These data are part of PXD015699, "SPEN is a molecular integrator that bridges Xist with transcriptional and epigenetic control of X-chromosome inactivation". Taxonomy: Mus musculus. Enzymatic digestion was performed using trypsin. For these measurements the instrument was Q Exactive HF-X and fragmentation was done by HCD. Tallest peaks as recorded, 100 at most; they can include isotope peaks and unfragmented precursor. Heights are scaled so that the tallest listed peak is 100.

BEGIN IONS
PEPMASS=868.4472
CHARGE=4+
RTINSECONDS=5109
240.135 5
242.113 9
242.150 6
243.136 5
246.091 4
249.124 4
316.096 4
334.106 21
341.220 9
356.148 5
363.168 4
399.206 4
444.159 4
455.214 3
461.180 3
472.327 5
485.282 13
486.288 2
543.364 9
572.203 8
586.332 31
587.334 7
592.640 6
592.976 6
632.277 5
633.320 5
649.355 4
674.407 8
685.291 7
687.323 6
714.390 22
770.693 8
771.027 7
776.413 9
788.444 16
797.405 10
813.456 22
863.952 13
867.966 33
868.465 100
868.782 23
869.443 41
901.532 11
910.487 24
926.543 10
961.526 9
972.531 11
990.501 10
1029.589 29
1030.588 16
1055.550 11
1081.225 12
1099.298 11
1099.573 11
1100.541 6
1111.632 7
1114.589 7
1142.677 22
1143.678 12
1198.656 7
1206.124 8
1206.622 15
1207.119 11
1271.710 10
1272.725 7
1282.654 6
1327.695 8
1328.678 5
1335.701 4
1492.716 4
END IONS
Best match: ETCQQLVEKPKDADSLFEHELGALNMAALLR at M+1
Confidence: probable
Close rivals: nothing close
Monoisotopic mass: 3468.7381 Da
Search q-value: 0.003
From protein: Zinc finger CCCH domain-containing protein 13 (Zc3h13, E9Q784)
Residues: 1608-1638
Organism: Mus musculus
Order taken from the database: E1-C3, Q4-K9, P10-H19, G22-A23, A28-R31
Ions assigned:
- y_4, 472.327
- y_5, 543.364
- y_6, 674.407
- y_7, 788.444
- y_8, 901.532
- y_10, 1029.589
- y_11, 1142.677
- y_12, 1271.710
- y_22^2, 1206.124
- b_3, 334.106
- b_3-H2O, 316.096
- b_4-H2O, 444.159
- b_5-H2O, 572.203
- b_6-H2O, 685.291
- parent-NH3^4, 863.952
- int LGA, 242.150
- int QLV, 341.220
- int TCQQ, 461.180
- y_10+i, 1030.588
- y_11+i, 1143.678
- y_22^2+i, 1206.622
- y_22^2+2i, 1207.119